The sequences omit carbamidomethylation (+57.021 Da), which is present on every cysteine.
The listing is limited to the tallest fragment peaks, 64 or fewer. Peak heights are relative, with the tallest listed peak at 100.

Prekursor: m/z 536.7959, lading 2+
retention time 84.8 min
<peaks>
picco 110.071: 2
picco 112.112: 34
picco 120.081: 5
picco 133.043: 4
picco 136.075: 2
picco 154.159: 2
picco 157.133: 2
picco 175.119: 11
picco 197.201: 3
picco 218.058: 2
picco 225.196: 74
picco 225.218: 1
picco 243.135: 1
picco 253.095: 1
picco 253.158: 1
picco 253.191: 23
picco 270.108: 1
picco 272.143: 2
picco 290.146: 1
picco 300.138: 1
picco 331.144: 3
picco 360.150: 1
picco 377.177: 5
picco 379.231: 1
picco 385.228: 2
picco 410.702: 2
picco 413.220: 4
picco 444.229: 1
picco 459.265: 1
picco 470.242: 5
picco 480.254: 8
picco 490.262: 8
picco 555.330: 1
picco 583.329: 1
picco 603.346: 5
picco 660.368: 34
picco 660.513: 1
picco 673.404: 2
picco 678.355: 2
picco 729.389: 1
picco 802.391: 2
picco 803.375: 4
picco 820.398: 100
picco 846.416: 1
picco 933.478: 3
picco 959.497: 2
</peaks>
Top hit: [+26.0157]-LLCGLLSDR - low
Annotated peaks:
820.398,y7
225.196,a2
112.112,a1
660.368,y6
253.191,b2
175.119,y1
490.262,y4
377.177,y3
470.242,b4
603.346,y5
803.375,y7-NH3
413.220,b3
133.043,immonium C(cam)
331.144,internal LCG
933.478,y8
802.391,y7-H2O
385.228,a3
218.058,internal CG
410.702,y7 2+
555.330,a5
290.146,y2
444.229,internal LCGL
583.329,b5
360.150,y3-NH3

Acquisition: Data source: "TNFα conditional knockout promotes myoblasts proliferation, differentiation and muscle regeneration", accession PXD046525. Organism of origin: Mus musculus. Conditions of this sample: material: primary myoblasts; genotype: floxed control (Tnf flox); time: 2 days differentiation; extract: cytoplasmic protein fraction. Protease for the digest: trypsin. How were the spectra acquired? On Orbitrap Exploris 480, using HCD.